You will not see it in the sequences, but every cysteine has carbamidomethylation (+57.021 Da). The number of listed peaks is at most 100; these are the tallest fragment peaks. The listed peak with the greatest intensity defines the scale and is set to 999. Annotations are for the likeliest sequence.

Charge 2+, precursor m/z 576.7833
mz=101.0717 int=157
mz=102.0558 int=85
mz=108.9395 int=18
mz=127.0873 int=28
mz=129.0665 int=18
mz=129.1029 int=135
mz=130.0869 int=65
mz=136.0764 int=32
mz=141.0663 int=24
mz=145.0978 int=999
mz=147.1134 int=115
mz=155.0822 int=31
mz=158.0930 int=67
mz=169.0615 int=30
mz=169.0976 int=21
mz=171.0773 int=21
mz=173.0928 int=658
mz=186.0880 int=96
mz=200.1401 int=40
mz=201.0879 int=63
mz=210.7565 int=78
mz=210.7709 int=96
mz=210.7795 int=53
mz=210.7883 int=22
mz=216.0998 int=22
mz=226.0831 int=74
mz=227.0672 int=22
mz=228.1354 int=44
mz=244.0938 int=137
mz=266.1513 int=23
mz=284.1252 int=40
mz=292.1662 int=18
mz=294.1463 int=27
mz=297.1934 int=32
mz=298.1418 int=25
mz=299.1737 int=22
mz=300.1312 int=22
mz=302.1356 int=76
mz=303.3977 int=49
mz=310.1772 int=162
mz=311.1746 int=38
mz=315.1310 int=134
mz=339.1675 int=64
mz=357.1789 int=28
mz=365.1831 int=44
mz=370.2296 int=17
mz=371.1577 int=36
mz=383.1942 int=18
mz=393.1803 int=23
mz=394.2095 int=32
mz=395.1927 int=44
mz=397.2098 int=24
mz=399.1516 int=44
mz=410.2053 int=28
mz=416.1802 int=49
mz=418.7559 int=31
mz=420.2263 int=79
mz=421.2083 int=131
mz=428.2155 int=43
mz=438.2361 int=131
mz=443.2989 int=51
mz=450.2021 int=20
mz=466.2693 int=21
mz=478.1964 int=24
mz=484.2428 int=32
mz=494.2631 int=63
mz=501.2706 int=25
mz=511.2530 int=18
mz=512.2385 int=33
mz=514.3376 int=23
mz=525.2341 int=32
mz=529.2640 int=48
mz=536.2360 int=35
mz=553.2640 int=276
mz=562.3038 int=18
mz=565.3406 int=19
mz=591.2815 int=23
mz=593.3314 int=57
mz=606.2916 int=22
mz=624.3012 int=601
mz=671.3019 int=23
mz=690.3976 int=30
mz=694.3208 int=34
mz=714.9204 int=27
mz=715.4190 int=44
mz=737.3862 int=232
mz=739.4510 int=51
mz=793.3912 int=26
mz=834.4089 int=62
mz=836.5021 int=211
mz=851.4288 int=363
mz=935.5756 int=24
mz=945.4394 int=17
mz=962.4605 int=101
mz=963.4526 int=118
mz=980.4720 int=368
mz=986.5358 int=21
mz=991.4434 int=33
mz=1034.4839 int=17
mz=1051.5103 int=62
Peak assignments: y1 +K at 147.1134, y2 +Y at 310.1772, y3 +Q at 438.2361, y4 +D at 553.2640, y5 +A at 624.3012, y6 +L at 737.3862, y7 +N at 851.4288, y8 +E at 980.4720, y9 +A at 1051.5103, b2 +TA at 173.0928, b3 +E at 302.1356, b4 +N at 416.1802, b5 +L at 529.2640, y1-18 at 129.1029, y1-17 at 130.0869, y2-18 at 292.1662, y3-18 at 420.2263, y3-17 at 421.2083, y4-17 at 536.2360, y5-18 at 606.2916, y7-17 at 834.4089, y8-18 at 962.4605, y8-17 at 963.4526, y9-17 at 1034.4839, b2-18 at 155.0822, b3-18 at 284.1252, b4-17 at 399.1516, b5-18 at 511.2530, b5-17 at 512.2385, a2 at 145.0978, a5 at 501.2706, int(NL-28) at 200.1401, int(AE) at 201.0879, int(EN-28) at 216.0998, int(EN-18) at 226.0831, int(NL) at 228.1354, int(EN) at 244.0938, int(NLA) at 299.1737, int(AEN) at 315.1310, int(ENL-18) at 339.1675, int(ENL) at 357.1789, int(AENL) at 428.2155, int(ADQY) at 478.1964, immonium Q at 101.0717, immonium E at 102.0558, immonium Y at 136.0764
Ranking: {"TAENLADQYK": "almost certain"}
PTMs: none
Formula: C49H77N13O19
Intensity explained: 75%
Backbone bonds with an ion: 9 of 9
Protein's organism: Drosophila melanogaster
Specificity: one end was not made by the enzyme
Order not fixed by the main ion series: none

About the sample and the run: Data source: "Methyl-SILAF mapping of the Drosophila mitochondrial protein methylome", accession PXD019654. Species sampled: Drosophila melanogaster. The study maps mitochondrial protein methylation in Drosophila larvae using stable isotope labelling of amino acids in flies (methyl-SILAF) on holidic food. These runs appear to test whether folate species contribute methyl groups to proteins: larvae were fed heavy-labelled serine and total lysates were compared with a background run. The proteins were cleaved with trypsin. Tandem mass spectra were obtained by HCD.